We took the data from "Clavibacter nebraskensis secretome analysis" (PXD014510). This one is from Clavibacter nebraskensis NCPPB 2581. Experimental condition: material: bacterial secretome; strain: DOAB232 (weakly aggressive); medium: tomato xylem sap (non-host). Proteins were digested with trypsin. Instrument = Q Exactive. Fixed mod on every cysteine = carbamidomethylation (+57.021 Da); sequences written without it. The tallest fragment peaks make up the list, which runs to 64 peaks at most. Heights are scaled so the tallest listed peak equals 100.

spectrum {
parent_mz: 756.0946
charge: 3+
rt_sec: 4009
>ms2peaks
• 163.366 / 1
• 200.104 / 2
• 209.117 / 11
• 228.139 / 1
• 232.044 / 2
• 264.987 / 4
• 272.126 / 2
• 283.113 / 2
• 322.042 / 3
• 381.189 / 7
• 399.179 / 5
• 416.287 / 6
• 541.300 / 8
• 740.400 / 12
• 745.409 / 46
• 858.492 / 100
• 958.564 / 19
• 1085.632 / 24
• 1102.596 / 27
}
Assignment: AQLQDIAILTGGQVIAEEVGLK - probable
Chemical formula: C100H172N26O33; Monoisotopic mass: 2265.2580 Da; Explained intensity: 67%; Cleavages seen: 6 of 21; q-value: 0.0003; Protein's organism: Clavibacter nebraskensis; Stretches of unproven order: A1-Q2, L3-A7, I8-G12, Q13-V14, A16-E18, V19-K22
Assigned peaks: b2 (200.104), y4 (416.287), b7 (740.400), y7 (745.409), y8 (858.492), y10 (1085.632)